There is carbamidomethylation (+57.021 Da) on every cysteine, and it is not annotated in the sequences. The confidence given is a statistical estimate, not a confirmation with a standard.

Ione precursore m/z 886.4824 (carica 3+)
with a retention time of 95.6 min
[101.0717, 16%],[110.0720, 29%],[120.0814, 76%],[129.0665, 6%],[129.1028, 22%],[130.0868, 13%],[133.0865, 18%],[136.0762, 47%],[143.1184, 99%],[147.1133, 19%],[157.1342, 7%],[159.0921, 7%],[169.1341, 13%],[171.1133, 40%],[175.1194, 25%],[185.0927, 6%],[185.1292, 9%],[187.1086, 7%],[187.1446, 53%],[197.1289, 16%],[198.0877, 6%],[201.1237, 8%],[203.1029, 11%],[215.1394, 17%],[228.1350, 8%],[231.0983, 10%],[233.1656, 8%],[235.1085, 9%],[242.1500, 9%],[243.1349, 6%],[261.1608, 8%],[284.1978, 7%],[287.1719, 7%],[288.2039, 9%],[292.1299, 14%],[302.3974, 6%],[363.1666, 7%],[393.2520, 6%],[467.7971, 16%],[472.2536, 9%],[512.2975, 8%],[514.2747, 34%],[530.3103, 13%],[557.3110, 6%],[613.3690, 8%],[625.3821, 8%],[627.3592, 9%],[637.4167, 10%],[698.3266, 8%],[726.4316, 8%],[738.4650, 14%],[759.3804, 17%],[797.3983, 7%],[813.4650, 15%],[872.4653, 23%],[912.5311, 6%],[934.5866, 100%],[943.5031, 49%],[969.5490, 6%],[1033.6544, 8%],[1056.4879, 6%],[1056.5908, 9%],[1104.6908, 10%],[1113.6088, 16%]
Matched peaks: 101.07 -> immonium Q, 110.07 -> immonium H, 120.08 -> immonium F, 136.08 -> immonium Y, 175.12 -> y1, 203.10 -> a2, 231.10 -> b2, 288.20 -> y2, 363.17 -> int. YQA, 467.80 -> y8++, 512.30 -> y4, 625.38 -> y5, 738.47 -> y6, 934.59 -> y8, 1033.65 -> y9, 1104.69 -> y10
What it could be:
- TEEGK[+114.0429]TLFLEYQAVPVILSHLR - highly likely
Elemental formula: C121H193N31O36
Error: +1.1 ppm
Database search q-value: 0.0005
Source protein: Coiled-coil domain-containing protein 138 (CCDC138, Q96M89)
Organism: Homo sapiens
Stretches of unproven order: T1-E2, E3-Q12, P15-V16, S19-H20

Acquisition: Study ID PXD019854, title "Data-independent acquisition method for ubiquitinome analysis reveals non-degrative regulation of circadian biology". Sample species: Homo sapiens. Experimental condition: strain: U2OS; material: cells; treatment: MG132 (proteasome inhibitor); dose: 10 µM; time: 4 h; medium: DMEM with 10% fetal bovine serum; extract: diGly (K-ε-GG) antibody enrichment; fraction: pool P2. Proteolysis was carried out with trypsin. Acquired on Q Exactive with HCD.